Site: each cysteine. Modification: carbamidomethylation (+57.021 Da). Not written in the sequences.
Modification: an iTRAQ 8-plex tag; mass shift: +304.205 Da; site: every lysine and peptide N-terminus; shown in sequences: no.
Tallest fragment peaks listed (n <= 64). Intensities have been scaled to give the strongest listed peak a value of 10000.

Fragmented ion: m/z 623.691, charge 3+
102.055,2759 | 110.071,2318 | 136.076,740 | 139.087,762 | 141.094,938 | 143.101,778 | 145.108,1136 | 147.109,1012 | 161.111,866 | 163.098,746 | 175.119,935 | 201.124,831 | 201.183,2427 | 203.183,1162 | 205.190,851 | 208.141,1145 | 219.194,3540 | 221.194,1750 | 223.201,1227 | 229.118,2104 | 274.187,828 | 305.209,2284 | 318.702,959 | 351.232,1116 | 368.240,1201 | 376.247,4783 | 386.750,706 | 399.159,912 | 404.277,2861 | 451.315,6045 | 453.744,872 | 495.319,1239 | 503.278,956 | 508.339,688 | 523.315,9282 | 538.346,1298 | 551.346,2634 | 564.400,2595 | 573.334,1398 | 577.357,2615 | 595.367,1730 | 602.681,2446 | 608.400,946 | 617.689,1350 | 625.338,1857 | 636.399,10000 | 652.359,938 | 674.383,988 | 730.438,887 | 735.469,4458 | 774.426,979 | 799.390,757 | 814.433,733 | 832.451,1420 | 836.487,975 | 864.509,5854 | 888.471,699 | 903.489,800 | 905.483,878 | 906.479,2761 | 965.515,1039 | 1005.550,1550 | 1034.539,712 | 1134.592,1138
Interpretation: AFIVEVDN(-17.03)VGSK (75%)
Peak annotations: 451.32 -> y1, 538.35 -> y2, 595.37 -> y3, 906.48 -> y6, 453.74 -> y6++, 1005.55 -> y7, 503.28 -> y7++, 1134.59 -> y8, 376.25 -> b1, 523.32 -> b2, 636.40 -> b3, 735.47 -> b4, 864.51 -> b5, 577.36 -> y3-H2O, 774.43 -> y5-NH3, 888.47 -> y6-H2O, 495.32 -> a2, 608.40 -> a3, 617.69 -> precursor-H2O+++, 201.12 -> internal-VE-CO, 229.12 -> internal-VE, 102.06 -> Imm-E, 305.21 -> whole tag

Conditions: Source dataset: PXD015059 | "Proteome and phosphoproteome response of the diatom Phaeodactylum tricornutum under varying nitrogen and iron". The biological source of the sample is Phaeodactylum tricornutum. Experimental condition: material: cells. The digesting enzyme was trypsin. Mass spectrometer used: LTQ Orbitrap Velos.